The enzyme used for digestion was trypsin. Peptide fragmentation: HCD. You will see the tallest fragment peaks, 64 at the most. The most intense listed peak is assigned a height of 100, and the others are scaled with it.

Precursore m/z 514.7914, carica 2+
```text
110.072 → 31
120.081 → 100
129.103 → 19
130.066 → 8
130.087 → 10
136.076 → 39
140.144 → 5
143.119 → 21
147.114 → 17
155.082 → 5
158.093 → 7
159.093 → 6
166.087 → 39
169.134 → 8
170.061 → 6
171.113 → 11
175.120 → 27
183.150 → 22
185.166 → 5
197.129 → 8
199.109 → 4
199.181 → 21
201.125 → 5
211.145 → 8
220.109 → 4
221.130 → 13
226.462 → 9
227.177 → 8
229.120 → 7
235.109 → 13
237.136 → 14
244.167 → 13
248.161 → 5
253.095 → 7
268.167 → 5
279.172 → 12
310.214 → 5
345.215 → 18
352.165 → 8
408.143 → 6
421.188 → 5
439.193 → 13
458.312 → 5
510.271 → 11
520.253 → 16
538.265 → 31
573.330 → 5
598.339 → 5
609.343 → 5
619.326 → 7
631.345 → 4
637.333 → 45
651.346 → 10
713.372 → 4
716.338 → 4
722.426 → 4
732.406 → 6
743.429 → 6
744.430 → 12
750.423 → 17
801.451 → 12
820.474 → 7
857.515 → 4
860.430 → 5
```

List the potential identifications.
{"VHDSVVLIF": "99%"}

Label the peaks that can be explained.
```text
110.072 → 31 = imm. H
120.081 → 100 = imm. F
129.103 → 19 = ?
130.066 → 8 = ?
130.087 → 10 = ?
136.076 → 39 = ?
140.144 → 5 = ?
143.119 → 21 = ?
147.114 → 17 = ?
155.082 → 5 = ?
158.093 → 7 = ?
159.093 → 6 = ?
166.087 → 39 = y1
169.134 → 8 = ?
170.061 → 6 = ?
171.113 → 11 = ?
175.120 → 27 = ?
183.150 → 22 = ?
185.166 → 5 = ?
197.129 → 8 = ?
199.109 → 4 = ?
199.181 → 21 = LI-CO internal
201.125 → 5 = ?
211.145 → 8 = ?
220.109 → 4 = ?
221.130 → 13 = ?
226.462 → 9 = ?
227.177 → 8 = LI internal
229.120 → 7 = ?
235.109 → 13 = ?
237.136 → 14 = b2
244.167 → 13 = ?
248.161 → 5 = ?
253.095 → 7 = HD internal
268.167 → 5 = ?
279.172 → 12 = y2
310.214 → 5 = ?
345.215 → 18 = ?
352.165 → 8 = b3
408.143 → 6 = ?
421.188 → 5 = b4-H2O
439.193 → 13 = b4
458.312 → 5 = ?
510.271 → 11 = a5
520.253 → 16 = b5-H2O
538.265 → 31 = b5
573.330 → 5 = ?
598.339 → 5 = ?
609.343 → 5 = a6
619.326 → 7 = b6-H2O
631.345 → 4 = ?
637.333 → 45 = b6
651.346 → 10 = ?
713.372 → 4 = ?
716.338 → 4 = ?
722.426 → 4 = a7
732.406 → 6 = b7-H2O
743.429 → 6 = ?
744.430 → 12 = ?
750.423 → 17 = b7
801.451 → 12 = ?
820.474 → 7 = ?
857.515 → 4 = ?
860.430 → 5 = ?
```

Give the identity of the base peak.
The m/z 120.081 peak is imm. F, meaning the immonium ion of phenylalanine.

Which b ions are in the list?
b2, b3, b4, b5, b6 and b7.

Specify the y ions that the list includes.
y1 and y2.

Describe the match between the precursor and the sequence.
The error is -1.9 ppm, given a calculated m/z of 514.7924.